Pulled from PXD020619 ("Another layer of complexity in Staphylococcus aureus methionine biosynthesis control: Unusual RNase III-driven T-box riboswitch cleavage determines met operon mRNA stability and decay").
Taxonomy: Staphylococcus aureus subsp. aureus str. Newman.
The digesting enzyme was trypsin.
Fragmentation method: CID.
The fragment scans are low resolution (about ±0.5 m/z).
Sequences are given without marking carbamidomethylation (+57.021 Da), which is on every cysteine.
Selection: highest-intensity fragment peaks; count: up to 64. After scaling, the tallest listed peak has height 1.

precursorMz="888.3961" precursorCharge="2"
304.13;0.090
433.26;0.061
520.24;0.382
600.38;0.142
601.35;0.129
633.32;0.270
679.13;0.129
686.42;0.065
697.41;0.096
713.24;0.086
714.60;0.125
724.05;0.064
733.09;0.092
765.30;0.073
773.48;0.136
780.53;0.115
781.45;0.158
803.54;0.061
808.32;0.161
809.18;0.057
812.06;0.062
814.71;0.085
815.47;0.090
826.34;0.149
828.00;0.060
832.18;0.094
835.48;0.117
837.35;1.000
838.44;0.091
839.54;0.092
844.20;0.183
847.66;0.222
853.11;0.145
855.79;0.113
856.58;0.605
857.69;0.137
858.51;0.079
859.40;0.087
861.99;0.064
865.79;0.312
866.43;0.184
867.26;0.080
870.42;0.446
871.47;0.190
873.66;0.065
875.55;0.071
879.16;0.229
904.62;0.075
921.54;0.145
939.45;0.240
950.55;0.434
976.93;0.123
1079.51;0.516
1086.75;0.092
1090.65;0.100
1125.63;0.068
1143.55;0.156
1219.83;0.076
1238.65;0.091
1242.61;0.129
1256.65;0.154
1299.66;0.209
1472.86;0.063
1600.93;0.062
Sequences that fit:
* LTDM[+15.9949]GYELGM[+15.9949]ISEER 99%
PTMs: oxidation on M4 and oxidation on M10
Elemental formula: C73H118N18O29S2
Precursor error: +1.3 ppm
Intensity explained: 47%
Backbone bonds with an ion: 13 of 14
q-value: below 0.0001
Protein's organism: Staphylococcus aureus
Identified fragments: 304.13 [y2], 433.26 [y3], 520.24 [y4], 633.32 [y5], 697.41 [b6], 724.05 [y12^2], 780.53 [y6], 781.45 [y13^2], 808.32 [b7-H2O], 809.18 [b7-H2O M+1], 826.34 [b7], 832.18 [y14^2], 837.35 [y7], 838.44 [y7 M+1], 939.45 [b8], 950.55 [y8], 1079.51 [y9], 1125.63 [b10-H2O], 1143.55 [b10], 1238.65 [b11-H2O], 1242.61 [y10], 1256.65 [b11], 1299.66 [y11]